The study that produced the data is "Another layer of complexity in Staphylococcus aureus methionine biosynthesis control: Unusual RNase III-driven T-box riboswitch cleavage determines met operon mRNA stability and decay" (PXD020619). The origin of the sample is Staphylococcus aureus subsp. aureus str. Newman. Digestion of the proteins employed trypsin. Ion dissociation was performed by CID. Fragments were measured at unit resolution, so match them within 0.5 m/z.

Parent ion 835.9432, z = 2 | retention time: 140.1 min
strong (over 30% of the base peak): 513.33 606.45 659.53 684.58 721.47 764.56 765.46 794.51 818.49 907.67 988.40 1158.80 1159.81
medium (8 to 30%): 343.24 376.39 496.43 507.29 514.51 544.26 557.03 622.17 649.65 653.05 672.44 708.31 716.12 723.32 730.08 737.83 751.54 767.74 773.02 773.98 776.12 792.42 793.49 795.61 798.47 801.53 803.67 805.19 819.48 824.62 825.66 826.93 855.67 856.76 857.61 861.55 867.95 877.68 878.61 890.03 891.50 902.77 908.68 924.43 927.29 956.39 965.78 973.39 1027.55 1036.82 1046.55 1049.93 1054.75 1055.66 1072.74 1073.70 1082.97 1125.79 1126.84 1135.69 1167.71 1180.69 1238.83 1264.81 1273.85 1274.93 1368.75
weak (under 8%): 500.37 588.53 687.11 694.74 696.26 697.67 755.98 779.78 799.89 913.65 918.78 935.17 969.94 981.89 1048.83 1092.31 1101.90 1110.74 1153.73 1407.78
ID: (+26.02)-SGNIDPALIPFIMEK
Certainty: 25%
Alternatives: anything else (75%)
Measured neutral mass: 1669.872 Da
Interpreted peaks:
764.56 y6+
877.68 y7+
1158.80 y10+
1273.85 y11+
779.78 y14++
513.33 b5+
794.51 b8+
907.67 b9+
1264.81 b12+
826.93 parent-H2O++
514.51 b5+ isotope
765.46 y6+ isotope
795.61 b8+ isotope
908.68 b9+ isotope
1159.81 y10+ isotope